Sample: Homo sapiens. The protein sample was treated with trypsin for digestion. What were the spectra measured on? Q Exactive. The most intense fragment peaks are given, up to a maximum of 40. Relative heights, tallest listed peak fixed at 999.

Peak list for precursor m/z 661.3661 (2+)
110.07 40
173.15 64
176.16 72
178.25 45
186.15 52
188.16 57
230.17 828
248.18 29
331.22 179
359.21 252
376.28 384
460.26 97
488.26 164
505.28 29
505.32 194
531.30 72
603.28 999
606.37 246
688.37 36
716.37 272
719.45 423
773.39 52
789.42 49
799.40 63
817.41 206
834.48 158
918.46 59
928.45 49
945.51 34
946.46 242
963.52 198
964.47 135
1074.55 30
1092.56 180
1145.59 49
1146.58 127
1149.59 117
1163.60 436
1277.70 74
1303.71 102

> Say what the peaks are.
y1 +K[TMT6plex] (376.28), y2 +E (505.32), y3 +T (606.37), y4 +L (719.45), y5 +D (834.48), y6 +E (963.52), b1 +[TMT6plex]-E (359.21), b2 +E (488.26), b3 +D (603.28), b4 +L (716.37), b5 +T (817.41), b6 +E (946.46), y6-H2O (945.51), b5-H2O (799.40), b6-H2O (928.45), a1 (331.22), a2 (460.26), a4 (688.37), a5 (789.42), a6 (918.46), whole tag (230.17)

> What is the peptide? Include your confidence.
1. [TMT6plex]-EEDLTEK[TMT6plex] - confident

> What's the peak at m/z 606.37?
For m/z 606.37, the assignment is y3: the last 3 residues (TEK), charge 1+.

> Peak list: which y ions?
y1, y2, y3, y4, y5 and y6.

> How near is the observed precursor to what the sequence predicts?
The expected m/z is 661.3662, making the error -0.2 ppm.

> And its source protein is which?
Cystathionine beta-synthase (CBS, P35520), residues 399 to 405.